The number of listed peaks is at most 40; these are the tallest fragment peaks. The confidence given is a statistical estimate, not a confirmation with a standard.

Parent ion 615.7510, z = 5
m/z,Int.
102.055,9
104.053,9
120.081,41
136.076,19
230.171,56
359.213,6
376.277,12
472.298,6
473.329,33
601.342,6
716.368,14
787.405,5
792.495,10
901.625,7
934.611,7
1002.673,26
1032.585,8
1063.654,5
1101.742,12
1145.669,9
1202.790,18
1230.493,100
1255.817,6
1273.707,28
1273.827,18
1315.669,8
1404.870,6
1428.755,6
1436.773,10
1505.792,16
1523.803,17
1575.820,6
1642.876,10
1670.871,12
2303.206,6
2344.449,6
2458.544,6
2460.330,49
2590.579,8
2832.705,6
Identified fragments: 102.06 -> imm. E | 104.05 -> imm. M | 120.08 -> imm. F | 136.08 -> imm. Y | 230.17 -> tag ion | 359.21 -> b1 | 376.28 -> y1 | 472.30 -> b2 | 473.33 -> y2 | 601.34 -> b3 | 716.37 -> b4 | 787.41 -> b5 | 901.63 -> y4 | 1002.67 -> y5 | 1101.74 -> y6 | 1202.79 -> y7 | 1255.82 -> y8-H2O | 1273.71 -> b7 | 1273.83 -> y8 | 1404.87 -> y9 | 1436.77 -> b8 | 1505.79 -> b9-H2O | 1523.80 -> b9 | 1642.88 -> a10 | 1670.87 -> b10
Proposed peptide: (+229.16)-EIEDAEK(+229.16)YSFMATVTK(+229.16)APK(+229.16)
Match confidence: 99%
Modifications: a TMT 6/10/11-plex tag on the N-terminus, a TMT 6/10/11-plex tag on K7, a TMT 6/10/11-plex tag on K16 and a TMT 6/10/11-plex tag on K19 | Chemical formula: C128[13C]16H232N26[15N]4O40S | Mass error: +0.2 ppm | Measured neutral mass: 3073.719 Da | Residues whose order the peaks leave open: E6-K7, K16-A17

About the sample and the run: Organism(s): Homo sapiens. The enzyme used for digestion was trypsin. Spectra were acquired on Q Exactive HF-X. Fragment m/z values are singly charged equivalents where a charge could be assigned, and as recorded otherwise.